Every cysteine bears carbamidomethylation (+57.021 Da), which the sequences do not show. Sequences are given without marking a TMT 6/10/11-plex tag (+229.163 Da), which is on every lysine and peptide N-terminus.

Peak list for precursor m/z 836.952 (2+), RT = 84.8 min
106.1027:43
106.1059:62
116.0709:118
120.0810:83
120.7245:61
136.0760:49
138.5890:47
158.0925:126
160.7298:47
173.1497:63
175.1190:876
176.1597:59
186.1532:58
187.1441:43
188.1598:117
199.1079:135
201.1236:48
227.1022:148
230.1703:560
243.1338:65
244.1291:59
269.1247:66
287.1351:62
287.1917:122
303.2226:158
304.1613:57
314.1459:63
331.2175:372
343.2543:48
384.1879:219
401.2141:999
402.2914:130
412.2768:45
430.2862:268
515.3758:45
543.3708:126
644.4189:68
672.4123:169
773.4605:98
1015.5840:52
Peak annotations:
158.0925 → y1-NH3
175.1190 → y1
199.1079 → int PE-CO
227.1022 → int PE
230.1703 → intact tag
243.1338 → int IE
287.1351 → y2-NH3
303.2226 → a1
304.1613 → y2
331.2175 → b1
384.1879 → y3-NH3
401.2141 → y3
402.2914 → a2
412.2768 → b2-H2O
430.2862 → b2
515.3758 → a3
543.3708 → b3
644.4189 → a4
672.4123 → b4
773.4605 → b5
1015.5840 → b7
Proposed peptide: TVIETLEAADPER - 0.99
Modified residues: only the fixed ones; Molecular formula: C69[13C]4H122N17[15N]O26; Calculated mass: 1671.8882 Da; Intensity explained: 79%; Backbone bonds with an ion: 9 of 12; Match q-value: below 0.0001; Species: Drosophila melanogaster; Measured neutral mass: 1671.889 Da; Order not shown by the fragments: L6-E7, A8-D10

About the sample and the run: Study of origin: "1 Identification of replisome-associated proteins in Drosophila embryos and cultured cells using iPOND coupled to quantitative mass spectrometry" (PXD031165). The sample originates from Drosophila melanogaster. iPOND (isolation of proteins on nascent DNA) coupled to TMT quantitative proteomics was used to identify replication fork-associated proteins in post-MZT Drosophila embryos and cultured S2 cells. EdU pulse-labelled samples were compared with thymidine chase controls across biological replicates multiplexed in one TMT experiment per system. The sample: material: whole embryos; time: 3-5 h after egg laying (post-MZT); extract: iPOND streptavidin pull-down of EdU-labelled nascent chromatin; multiplexed conditions: EdU pulse and thymidine chase replicates. The proteins were cleaved with trypsin. Fragmentation technique: HCD.